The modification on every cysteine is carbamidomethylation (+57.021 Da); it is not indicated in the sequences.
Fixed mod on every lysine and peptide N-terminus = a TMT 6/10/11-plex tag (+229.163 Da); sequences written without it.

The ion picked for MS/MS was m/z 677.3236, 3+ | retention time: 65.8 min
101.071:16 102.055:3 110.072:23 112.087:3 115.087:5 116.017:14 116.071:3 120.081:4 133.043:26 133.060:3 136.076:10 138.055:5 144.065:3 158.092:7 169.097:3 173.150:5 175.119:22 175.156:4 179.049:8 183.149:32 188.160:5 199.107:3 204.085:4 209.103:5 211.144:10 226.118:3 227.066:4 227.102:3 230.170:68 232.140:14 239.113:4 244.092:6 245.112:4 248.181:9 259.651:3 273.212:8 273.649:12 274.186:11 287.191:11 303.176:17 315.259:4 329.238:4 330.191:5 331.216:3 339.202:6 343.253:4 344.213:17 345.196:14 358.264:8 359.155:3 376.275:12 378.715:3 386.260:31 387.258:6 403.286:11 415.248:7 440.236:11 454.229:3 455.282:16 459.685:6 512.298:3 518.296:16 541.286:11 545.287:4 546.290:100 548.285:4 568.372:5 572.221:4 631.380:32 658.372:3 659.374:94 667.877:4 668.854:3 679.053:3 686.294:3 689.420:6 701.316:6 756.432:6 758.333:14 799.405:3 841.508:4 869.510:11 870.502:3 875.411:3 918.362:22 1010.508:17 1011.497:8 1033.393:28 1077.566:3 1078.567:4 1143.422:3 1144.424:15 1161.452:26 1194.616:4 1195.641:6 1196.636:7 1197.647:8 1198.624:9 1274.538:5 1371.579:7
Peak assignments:
546.29 → b3
659.37 → b4
230.17 → intact tag
183.15 → int. IP-CO
631.38 → a4
386.26 → b2
1033.39 → y9
1161.45 → y10
133.04 → imm. C(cam)
110.07 → imm. H
918.36 → y8
175.12 → y1
303.18 → y3
518.30 → a3
101.07 → imm. Q
1144.42 → y10-NH3
232.14 → y2
758.33 → y7
440.24 → y4
869.51 → b6
287.19 → b1
541.29 → y5
211.14 → int. IP
358.26 → a2
158.09 → y1-NH3
1371.58 → y12
244.09 → int. QD
339.20 → int. PIQ
459.69 → y8(2+)
701.32 → y6
756.43 → b5
1274.54 → y11
209.10 → int. HA
239.11 → int. TH
572.22 → y10-H2O(2+)
454.23 → int. PIQD
112.09 → imm. R-NH3
686.29 → y12(2+)
Candidate sequences:
1. GVCIPIQDCGCTHAGR | 99%
PTMs: only the fixed ones; Molecular formula: C79[13C]4H137N26[15N]O26S3; Share of listed intensity explained: 66%; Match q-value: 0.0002; Protein match: Fc gamma binding protein (FCGBP, A0A3Q2I7S8); Protein positions: 2463-2478; Organism: Equus caballus; Cleavage: one end was not made by the enzyme; Order taken from the database: none

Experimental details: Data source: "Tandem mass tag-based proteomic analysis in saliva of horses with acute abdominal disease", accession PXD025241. The biological source of the sample is Equus caballus. Conditions of this sample: material: saliva; mixed conditions: acute abdominal disease and healthy horses with pooled internal standard. For digestion, trypsin was used. Spectra were acquired on Q Exactive Plus.